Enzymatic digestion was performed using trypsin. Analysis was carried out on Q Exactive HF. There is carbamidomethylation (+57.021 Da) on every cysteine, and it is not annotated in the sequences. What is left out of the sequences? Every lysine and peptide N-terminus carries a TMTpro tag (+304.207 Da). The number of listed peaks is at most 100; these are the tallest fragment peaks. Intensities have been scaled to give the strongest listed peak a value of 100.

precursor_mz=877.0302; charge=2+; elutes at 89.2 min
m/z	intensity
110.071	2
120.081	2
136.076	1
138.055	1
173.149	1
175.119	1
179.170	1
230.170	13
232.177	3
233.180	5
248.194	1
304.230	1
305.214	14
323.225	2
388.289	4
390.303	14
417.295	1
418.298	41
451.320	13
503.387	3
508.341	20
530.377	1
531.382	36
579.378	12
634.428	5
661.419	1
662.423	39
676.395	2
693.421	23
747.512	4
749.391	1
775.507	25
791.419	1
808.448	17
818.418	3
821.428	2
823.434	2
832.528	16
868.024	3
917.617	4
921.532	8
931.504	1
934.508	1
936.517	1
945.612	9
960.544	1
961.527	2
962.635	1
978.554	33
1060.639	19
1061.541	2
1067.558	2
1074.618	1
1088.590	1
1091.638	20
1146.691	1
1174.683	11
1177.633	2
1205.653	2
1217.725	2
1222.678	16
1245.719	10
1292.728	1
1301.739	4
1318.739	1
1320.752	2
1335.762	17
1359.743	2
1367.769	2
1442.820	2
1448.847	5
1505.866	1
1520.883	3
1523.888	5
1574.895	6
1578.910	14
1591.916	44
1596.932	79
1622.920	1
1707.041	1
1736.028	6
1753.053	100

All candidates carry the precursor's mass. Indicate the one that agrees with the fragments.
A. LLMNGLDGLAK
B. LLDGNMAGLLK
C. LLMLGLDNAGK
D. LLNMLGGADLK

Option C.

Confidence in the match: 0.99
Labelled peaks:
| m/z | ion |
|---|---|
| 305.214 | cleaved tag |
| 390.303 | a(1) |
| 418.298 | b(1) |
| 451.320 | y(1) |
| 503.387 | a(2) |
| 508.341 | y(2) |
| 531.382 | b(2) |
| 579.378 | y(3) |
| 634.428 | a(3) |
| 662.423 | b(3) |
| 676.395 | y(4)-NH3 |
| 693.421 | y(4) |
| 747.512 | a(4) |
| 775.507 | b(4) |
| 791.419 | y(5)-NH3 |
| 808.448 | y(5) |
| 832.528 | b(5) |
| 868.024 | parent-H2O^2+ |
| 917.617 | a(6) |
| 921.532 | y(6) |
| 945.612 | b(6) |
| 960.544 | y(7)-H2O |
| 961.527 | y(7)-NH3 |
| 978.554 | y(7) |
| 1060.639 | b(7) |
| 1074.618 | y(8)-NH3 |
| 1091.638 | y(8) |
| 1146.691 | a(8) |
| 1174.683 | b(8) |
| 1205.653 | y(9)-NH3 |
| 1217.725 | a(9) |
| 1222.678 | y(9) |
| 1245.719 | b(9) |
| 1318.739 | y(10)-NH3 |
| 1335.762 | y(10) |
| 1753.053 | parent |